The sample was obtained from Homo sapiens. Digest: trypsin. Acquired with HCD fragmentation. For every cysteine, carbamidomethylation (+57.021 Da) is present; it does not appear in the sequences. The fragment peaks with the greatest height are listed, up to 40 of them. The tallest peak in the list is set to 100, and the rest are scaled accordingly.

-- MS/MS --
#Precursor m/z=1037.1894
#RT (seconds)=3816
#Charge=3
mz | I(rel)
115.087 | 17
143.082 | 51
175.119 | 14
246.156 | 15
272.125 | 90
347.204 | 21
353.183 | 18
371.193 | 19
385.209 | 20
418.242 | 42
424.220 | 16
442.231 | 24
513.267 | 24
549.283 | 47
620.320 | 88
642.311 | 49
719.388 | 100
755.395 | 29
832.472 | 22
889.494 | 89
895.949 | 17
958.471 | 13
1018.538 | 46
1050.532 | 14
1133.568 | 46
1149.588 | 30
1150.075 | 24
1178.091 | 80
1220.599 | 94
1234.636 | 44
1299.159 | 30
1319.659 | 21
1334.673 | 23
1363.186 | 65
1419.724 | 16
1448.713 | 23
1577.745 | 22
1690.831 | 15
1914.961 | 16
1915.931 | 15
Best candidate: AAELGAELGAQAISHLEEVSDEGIVAMATAR - confident
Elemental formula: C131H217N37O48S | Explained intensity: 93% | Bond coverage: 24 of 30 | Protein's organism: Homo sapiens | Observed mass: 3108.546 Da | Residues whose order the peaks leave open: A10-H15
Peak identities: {"175.119": "y1", "246.156": "y2", "347.204": "y3", "418.242": "y4", "549.283": "y5", "620.320": "y6", "719.388": "y7", "832.472": "y8", "889.494": "y9", "1018.538": "y10", "1133.568": "y11", "1220.599": "y12", "1319.659": "y13", "1448.713": "y14", "1577.745": "y15", "1690.831": "y16", "1149.588": "y22²⁺", "1178.091": "y23²⁺", "1234.636": "y24²⁺", "1299.159": "y25²⁺", "1334.673": "y26²⁺", "1363.186": "y27²⁺", "143.082": "b2", "272.125": "b3", "385.209": "b4", "442.231": "b5", "513.267": "b6", "642.311": "b7", "755.395": "b8", "1419.724": "b15", "895.949": "b18²⁺", "424.220": "b5-H2O", "115.087": "a2", "371.193": "internal AELG"}